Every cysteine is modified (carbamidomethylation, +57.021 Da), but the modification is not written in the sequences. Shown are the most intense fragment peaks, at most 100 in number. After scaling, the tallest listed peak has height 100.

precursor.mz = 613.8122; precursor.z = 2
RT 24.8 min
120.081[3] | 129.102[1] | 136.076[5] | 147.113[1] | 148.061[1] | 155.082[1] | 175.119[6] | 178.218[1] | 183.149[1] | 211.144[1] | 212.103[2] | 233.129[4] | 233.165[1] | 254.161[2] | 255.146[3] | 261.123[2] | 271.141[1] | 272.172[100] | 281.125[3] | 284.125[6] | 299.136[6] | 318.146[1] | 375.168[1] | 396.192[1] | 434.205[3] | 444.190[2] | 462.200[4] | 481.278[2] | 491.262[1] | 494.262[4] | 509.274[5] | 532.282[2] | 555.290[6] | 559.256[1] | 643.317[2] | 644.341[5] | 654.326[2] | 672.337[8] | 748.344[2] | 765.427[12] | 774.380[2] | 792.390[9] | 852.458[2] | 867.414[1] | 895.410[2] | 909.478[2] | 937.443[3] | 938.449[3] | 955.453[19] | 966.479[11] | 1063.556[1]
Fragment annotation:
175.119 y1
272.172 y2
555.290 y5
765.427 y7
852.458 y8
909.478 y9
1063.556 y11
532.282 y11^2
261.123 b2
318.146 b3
375.168 b4
462.200 b5
559.256 b6
672.337 b7
955.453 b10
254.161 y2-18
255.146 y2-17
444.190 b5-18
654.326 b7-18
937.443 b10-18
233.129 a2
434.205 a5
644.341 a7
155.082 int PG
183.149 int PI-28
211.144 int PI
212.103 int PGG
284.125 int PAD
299.136 int PGGS
396.192 int PGGSP
494.262 int PIPAD
509.274 int PGGSPI
136.076 Imm-Y
938.449 b10-18+i
Rank 1: YPGGSPIPADPR
Chance of being right: 0.99
Mods: none | Chemical formula: C55H83N15O17 | Theoretical neutral mass: 1225.6091 Da | Mass error: +0.6 ppm | Cleavages seen: 9 of 11 | Precursor neutral mass: 1225.610 Da

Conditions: The sample was sourced from Homo sapiens. Proteolysis: trypsin. Fragmentation: HCD; instrument: Orbitrap Fusion Lumos.